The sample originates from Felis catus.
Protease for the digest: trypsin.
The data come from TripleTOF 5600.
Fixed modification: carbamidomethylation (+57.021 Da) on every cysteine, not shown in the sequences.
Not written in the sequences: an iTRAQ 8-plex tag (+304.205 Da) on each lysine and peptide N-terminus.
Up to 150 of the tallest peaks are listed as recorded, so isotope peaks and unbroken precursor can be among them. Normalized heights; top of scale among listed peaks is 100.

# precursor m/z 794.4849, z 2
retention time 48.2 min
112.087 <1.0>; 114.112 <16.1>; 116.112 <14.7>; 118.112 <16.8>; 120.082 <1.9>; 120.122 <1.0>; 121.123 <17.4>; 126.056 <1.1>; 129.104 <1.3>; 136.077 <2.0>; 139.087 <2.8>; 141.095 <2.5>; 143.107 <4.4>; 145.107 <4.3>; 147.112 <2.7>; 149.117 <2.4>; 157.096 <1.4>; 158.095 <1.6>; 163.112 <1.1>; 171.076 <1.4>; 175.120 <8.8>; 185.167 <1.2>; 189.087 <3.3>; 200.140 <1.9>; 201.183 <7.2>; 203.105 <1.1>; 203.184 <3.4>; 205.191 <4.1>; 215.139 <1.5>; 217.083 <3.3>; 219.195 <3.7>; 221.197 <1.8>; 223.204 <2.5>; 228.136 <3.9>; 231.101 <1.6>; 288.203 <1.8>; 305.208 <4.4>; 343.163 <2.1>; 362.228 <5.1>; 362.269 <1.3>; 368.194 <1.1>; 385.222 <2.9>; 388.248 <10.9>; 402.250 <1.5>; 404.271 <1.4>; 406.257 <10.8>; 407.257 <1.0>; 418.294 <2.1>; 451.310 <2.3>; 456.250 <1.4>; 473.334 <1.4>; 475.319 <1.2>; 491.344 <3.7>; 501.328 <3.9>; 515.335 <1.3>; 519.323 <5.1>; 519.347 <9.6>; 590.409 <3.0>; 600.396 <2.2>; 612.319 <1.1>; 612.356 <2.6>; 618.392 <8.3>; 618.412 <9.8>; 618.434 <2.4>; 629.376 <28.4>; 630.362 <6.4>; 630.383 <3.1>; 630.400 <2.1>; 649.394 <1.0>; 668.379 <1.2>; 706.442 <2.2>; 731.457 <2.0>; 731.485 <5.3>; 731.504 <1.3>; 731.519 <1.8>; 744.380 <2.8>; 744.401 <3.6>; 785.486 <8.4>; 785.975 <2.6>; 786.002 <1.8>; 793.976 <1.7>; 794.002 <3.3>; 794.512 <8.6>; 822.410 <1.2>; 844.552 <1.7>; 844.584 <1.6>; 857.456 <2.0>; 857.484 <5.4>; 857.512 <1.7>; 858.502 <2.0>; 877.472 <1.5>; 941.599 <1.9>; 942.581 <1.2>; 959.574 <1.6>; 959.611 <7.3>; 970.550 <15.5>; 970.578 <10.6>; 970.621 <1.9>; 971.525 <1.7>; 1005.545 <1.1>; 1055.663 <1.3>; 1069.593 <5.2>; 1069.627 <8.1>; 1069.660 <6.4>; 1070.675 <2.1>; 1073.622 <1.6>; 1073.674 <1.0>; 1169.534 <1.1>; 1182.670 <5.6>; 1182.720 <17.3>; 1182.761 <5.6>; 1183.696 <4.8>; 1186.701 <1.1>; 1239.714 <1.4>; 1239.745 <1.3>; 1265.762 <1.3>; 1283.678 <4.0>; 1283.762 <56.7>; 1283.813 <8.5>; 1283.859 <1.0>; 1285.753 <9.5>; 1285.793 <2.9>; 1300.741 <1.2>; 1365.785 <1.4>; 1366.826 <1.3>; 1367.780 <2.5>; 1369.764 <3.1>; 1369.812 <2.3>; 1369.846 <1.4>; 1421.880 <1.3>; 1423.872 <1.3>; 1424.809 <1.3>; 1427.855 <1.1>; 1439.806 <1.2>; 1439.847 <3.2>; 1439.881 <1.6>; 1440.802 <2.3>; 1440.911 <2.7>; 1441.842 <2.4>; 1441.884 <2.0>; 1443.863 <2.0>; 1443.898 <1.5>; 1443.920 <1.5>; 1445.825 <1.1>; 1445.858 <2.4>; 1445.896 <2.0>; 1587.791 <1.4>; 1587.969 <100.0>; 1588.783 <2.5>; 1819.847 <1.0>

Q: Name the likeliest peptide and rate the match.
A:
1) TLVLLDNLNLR (prob. 99%)

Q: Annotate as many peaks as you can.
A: immonium R-17 at 112.087 | reporter ion at 114.112 | reporter ion at 116.112 | reporter ion at 118.112 | reporter ion at 120.122 | reporter ion at 121.123 | y1-17 at 158.095 | y1 at 175.120 | y2 at 288.203 | int. LDN at 343.163 | y3-17 at 385.222 | y3 at 402.250 | b1 at 406.257 | b1 iso1 at 407.257 | int. LLDN at 456.250 | a2 at 491.344 | b2-18 at 501.328 | y4 at 515.335 | b2 at 519.347 | a3 at 590.409 | b3-18 at 600.396 | y5-17 at 612.356 | b3 at 618.412 | y5 at 629.376 | y5 iso1 at 630.383 | b4 at 731.504 | y6 at 744.401 | precursor-18^2 at 785.486 | precursor-17^2 at 785.975 | b5 at 844.584 | y7 at 857.484 | b6-18 at 941.599 | b6 at 959.611 | y8 at 970.578 | y9 at 1069.627 | y10 at 1182.720 | b9-17 at 1283.762 | precursor at 1587.969

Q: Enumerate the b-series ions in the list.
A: b1, b2, b3, b4, b5 and b6.

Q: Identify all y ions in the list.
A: y1, y2, y3, y4, y5, y6, y7, y8, y9 and y10.